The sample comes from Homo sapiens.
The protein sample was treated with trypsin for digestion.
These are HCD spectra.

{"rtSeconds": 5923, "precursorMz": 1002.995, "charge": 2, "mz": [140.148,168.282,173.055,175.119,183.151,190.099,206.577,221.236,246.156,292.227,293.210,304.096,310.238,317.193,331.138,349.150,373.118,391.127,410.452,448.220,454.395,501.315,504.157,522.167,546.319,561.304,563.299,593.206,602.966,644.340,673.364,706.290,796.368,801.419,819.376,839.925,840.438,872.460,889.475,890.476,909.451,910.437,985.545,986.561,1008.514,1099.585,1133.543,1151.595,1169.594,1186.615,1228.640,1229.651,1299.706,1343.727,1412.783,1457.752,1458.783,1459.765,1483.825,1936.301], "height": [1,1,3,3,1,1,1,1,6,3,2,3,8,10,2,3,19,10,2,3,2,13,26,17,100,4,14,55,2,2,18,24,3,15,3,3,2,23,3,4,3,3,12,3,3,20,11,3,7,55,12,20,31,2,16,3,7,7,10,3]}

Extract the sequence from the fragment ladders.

The precursor appears at m/z 1002.995 with charge 2+; its neutral mass is 2003.975 Da.

Here is the y series, read from the C-terminus and starting from water plus a proton (19.018):
y1 175.119: +156.101 = R
y2 246.156: +71.037 = A
y3 317.193: +71.037 = A
y5 501.315: +184.122 = maybe A + L/I; order not shown
y7 673.364: +172.049 = maybe D + G; order not shown
y8 801.419: +128.055 = Q
y9 872.460: +71.041 = A
y10 985.545: +113.085 = L/I
y11 1099.585: +114.040 = N
y12 1186.615: +87.030 = S
y13 1299.706: +113.091 = L/I
y14 1412.783: +113.077 = L/I
y15 1483.825: +71.042 = A
Delta mass, final y ion to intact peptide (MH+): 521.16 = an unassigned stretch

b ladder, starting at 1.007 for a proton, read from the N-terminus:
b? 173.055: +172.048 = maybe D + G; order not shown
b? 304.096: +131.041 = M
b? 391.127: +87.031 = S
b? 522.167: +131.040 = M
b? 593.206: +71.039 = A
b? 706.290: +113.084 = L/I
b? 819.376: +113.086 = L/I
b? 1133.543: +314.167 = maybe K + W; order not shown

Result: (172.048 Da)MSMALLSNLAQ(172.049 Da)(184.122 Da)AAR, incomplete where a mass is shown. L is written for L/I.

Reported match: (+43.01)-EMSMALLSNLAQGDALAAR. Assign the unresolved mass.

172.048 = (+43.01)-E (calculated 172.048)
172.049 = GD (calculated 172.048)
184.122 = AL (calculated 184.121)
Calculated mass 2003.977 Da; observed 2003.975 Da.

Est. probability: 0.99
Assigned peaks: 175.119: y1 | 246.156: y2 | 317.193: y3 | 501.315: y5 | 673.364: y7 | 801.419: y8 | 872.460: y9 | 985.545: y10 | 1099.585: y11 | 1186.615: y12 | 1299.706: y13 | 1412.783: y14 | 1483.825: y15 | 173.055: b1 | 304.096: b2 | 391.127: b3 | 522.167: b4 | 593.206: b5 | 706.290: b6 | 819.376: b7 | 1133.543: b10 | 1169.594: y12-NH3 | 373.118: b3-H2O | 504.157: b4-H2O